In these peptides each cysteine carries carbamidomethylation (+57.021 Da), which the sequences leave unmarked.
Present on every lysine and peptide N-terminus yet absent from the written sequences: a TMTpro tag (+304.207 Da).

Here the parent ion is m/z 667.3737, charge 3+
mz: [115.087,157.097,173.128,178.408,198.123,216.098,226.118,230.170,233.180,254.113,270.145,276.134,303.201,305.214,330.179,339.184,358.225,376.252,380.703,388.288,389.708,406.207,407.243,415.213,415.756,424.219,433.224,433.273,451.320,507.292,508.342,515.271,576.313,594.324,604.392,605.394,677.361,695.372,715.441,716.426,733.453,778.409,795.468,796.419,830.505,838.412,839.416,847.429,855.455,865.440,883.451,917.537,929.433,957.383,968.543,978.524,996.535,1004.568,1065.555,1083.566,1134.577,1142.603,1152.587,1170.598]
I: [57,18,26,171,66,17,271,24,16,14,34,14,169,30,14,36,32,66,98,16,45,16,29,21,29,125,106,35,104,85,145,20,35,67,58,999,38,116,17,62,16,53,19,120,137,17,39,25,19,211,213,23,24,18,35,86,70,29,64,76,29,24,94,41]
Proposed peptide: AMSTTSISSPQPGK
Confidence in the match: 0.99
Share of listed intensity explained: 75% | Source protein: Drebrin-like protein (DBNL, Q9UJU6) | Position in protein: 267-280 | Precursor neutral mass: 1999.099 Da | Order taken from the database: none
Matched peaks: 605.394 = y3 | 226.118 = int. PQ | 883.451 = b6 | 865.440 = b6-H2O | 303.201 = y3 2+ | 508.342 = y2 | 830.505 = y5 | 796.419 = b5 | 695.372 = b4 | 451.320 = y1 | 1152.587 = b9-H2O | 978.524 = b7-H2O | 507.292 = b2 | 1083.566 = b8 | 996.535 = b7 | 594.324 = b3 | 198.123 = int. PQ-CO | 376.252 = b1 | 1065.555 = b8-H2O | 716.426 = y4-NH3 | 778.409 = b5-H2O | 1170.598 = b9 | 677.361 = b4-H2O | 968.543 = a7 | 576.313 = b3-H2O | 305.214 = cleaved tag | 407.243 = y5-NH3 2+ | 1004.568 = y7 | 415.756 = y5 2+ | 1142.603 = a9 | 917.537 = y6 | 855.455 = a6 | 715.441 = y4-H2O | 733.453 = y4

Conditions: Source organism: Homo sapiens. Proteins were cut into peptides with trypsin. Tandem mass spectra were obtained on Orbitrap Fusion Lumos by means of HCD fragmentation.